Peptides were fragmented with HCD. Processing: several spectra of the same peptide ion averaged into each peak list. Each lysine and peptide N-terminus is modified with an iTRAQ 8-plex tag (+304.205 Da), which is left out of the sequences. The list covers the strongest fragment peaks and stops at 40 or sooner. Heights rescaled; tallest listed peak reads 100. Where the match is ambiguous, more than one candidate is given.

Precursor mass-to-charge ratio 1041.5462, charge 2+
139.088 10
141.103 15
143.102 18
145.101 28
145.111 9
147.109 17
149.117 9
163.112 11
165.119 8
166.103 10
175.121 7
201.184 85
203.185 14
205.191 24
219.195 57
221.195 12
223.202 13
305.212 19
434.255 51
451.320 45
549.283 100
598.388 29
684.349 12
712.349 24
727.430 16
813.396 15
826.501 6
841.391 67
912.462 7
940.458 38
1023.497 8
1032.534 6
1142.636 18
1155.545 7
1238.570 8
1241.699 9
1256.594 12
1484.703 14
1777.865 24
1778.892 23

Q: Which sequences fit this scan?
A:
- EDYEVTGGTVEFK (firm, 99%)

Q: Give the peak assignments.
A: y1 = 451.320; y2 = 598.388; y3 = 727.430; y4 = 826.501; y8 = 1142.636; y9 = 1241.699; b1 = 434.255; b2 = 549.283; b3 = 712.349; b4 = 841.391; b5 = 940.458; b8 = 1155.545; b9 = 1256.594; b11 = 1484.703; b6-H2O = 1023.497; b9-H2O = 1238.570; a3 = 684.349; a4 = 813.396; a5 = 912.462; p-H2O++ = 1032.534; intact tag = 305.212

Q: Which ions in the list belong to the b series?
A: b1, b2, b3, b4, b5, b8, b9 and b11.

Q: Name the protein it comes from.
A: Probable ATP-dependent transporter SufC (sufC, P77499), residues 51 to 63.

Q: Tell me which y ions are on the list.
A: y1, y2, y3, y4, y8 and y9.